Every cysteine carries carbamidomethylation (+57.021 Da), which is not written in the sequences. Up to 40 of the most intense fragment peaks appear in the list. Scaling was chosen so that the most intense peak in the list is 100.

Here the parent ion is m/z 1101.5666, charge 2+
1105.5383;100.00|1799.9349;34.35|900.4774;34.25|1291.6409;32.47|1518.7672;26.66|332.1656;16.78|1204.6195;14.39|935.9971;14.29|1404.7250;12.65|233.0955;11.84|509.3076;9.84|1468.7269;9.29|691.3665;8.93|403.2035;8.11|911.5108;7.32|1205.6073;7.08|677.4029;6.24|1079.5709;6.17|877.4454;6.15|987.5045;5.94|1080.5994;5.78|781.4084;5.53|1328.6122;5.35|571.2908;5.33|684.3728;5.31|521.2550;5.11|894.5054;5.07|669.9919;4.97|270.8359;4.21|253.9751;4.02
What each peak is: b2 at 233.0955 | b3 at 332.1656 | b4 at 403.2035 | int. PALNL at 509.3076 | y5 at 521.2550 | b6 at 571.2908 | b7 at 684.3728 | y7 at 691.3665 | y8 at 877.4454 | y17^2+ at 900.4774 | b9 at 911.5108 | y18^2+ at 935.9971 | y10 at 1105.5383 | y11 at 1204.6195 | y12 at 1291.6409 | y13 at 1404.7250 | y14 at 1518.7672 | y17 at 1799.9349
Proposed peptides:
* TMVAPALNLSVPMWGLSGTEK (0.99)
Molecular formula: C98H160N24O29S2 | Calculated mass: 2201.1224 Da | Error: -1.7 ppm | Bond coverage: 12 of 20 | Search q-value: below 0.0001 | Protein: Uncharacterized protein (FEAC_24950, A0A0D8FU75) | Protein positions: 142-162 | Species: Ferrimicrobium acidiphilum | Measured neutral mass: 2201.119 Da | Termini: one end was not made by the enzyme | Order not fixed by the main ion series: T1-M2, P5-A6, P12-M13, G15-L16, S17-K21

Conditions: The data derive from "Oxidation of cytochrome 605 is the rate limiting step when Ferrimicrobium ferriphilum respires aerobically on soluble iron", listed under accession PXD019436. Organism(s): Ferrimicrobium acidiphilum DSM 19497. The sample: strain: DSM 19497; material: cells. Proteins were cut into peptides with trypsin. Precursors were fragmented using HCD; instrument: Orbitrap Fusion.